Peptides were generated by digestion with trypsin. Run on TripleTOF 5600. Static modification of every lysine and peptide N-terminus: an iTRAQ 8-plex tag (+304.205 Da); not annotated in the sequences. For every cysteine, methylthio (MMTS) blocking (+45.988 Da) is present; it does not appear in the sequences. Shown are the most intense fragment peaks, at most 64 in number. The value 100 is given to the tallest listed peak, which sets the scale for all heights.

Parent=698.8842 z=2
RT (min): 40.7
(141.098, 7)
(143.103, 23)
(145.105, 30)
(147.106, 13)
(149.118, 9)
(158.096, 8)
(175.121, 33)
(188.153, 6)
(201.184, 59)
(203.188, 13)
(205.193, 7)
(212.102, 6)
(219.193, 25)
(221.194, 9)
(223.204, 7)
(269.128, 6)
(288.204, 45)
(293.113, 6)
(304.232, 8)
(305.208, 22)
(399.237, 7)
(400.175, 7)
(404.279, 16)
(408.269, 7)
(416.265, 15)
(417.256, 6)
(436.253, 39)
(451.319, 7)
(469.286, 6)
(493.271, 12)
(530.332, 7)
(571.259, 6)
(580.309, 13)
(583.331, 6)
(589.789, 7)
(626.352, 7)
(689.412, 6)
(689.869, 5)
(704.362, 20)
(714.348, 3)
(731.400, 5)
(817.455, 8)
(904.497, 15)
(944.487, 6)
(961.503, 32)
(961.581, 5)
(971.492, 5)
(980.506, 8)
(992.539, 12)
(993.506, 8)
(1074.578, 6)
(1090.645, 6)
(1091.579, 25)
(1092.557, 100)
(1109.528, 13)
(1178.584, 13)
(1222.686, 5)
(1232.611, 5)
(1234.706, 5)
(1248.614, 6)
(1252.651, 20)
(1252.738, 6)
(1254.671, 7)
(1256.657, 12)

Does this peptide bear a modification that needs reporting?
No.

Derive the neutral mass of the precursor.
Mass (neutral) 1395.754 Da, computed as (m/z − 1.00728) × 2.

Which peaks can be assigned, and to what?
175.12 y1 | 288.20 y2 | 580.31 y4 | 904.50 y7 | 961.50 y8 | 436.25 b1 | 493.27 b2 | 704.36 b4 | 817.46 b5 | 980.51 b6 | 158.10 y1-17 | 399.24 y3-18 | 944.49 y8-17 | 689.87 prec-18^2

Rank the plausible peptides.
MGPNIYELR 99%